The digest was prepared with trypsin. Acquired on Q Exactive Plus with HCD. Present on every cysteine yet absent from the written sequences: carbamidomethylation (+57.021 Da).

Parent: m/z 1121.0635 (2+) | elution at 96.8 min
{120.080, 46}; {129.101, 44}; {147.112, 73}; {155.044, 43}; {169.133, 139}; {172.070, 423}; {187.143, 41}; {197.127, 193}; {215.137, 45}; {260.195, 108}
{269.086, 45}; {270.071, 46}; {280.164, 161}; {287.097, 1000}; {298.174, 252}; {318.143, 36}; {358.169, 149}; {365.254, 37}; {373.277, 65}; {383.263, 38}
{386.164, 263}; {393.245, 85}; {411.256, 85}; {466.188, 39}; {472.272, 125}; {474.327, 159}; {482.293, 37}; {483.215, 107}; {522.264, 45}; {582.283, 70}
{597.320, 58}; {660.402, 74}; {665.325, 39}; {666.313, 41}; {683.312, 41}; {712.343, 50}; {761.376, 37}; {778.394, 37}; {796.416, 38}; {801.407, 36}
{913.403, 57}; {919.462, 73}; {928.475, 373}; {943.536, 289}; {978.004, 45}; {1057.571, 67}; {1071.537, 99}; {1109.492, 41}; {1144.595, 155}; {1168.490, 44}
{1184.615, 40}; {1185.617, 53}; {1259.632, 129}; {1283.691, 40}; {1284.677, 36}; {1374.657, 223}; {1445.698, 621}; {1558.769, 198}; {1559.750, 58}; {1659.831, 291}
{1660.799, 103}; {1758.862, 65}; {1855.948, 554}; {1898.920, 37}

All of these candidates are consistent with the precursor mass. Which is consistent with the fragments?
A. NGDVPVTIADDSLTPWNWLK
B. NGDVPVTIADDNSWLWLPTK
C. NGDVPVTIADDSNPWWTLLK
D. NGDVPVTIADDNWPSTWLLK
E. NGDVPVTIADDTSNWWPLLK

Candidate C, NGDVPVTIADDSNPWWTLLK. Totals of matched b and y ions: 18 for A, 17 for B, 22 for C, 19 for D and 18 for E.

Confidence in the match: confident, 99%
Peak assignments:
- 147.11: y1
- 260.20: y2
- 373.28: y3
- 474.33: y4
- 660.40: y5
- 943.54: y7
- 1057.57: y8
- 1144.60: y9
- 1259.63: y10
- 1374.66: y11
- 1445.70: y12
- 1558.77: y13
- 1659.83: y14
- 1855.95: y16
- 928.48: y16++
- 978.00: y17++
- 172.07: b2
- 287.10: b3
- 386.16: b4
- 483.22: b5
- 582.28: b6
- 796.42: b8
- 129.10: y1-H2O
- 919.46: y16-H2O++
- 155.04: b2-NH3
- 269.09: b3-H2O
- 270.07: b3-NH3
- 466.19: b5-NH3
- 665.33: b7-H2O
- 666.31: b7-NH3
- 778.39: b8-H2O
- 358.17: a4
- 169.13: internal-VP-CO
- 187.14: internal-TI-CO
- 197.13: internal-VP
- 215.14: internal-TI
- 280.16: internal-PVT-H2O
- 298.17: internal-PVT
- 411.26: internal-PVTI
- 482.29: internal-PVTIA
- 597.32: internal-PVTIAD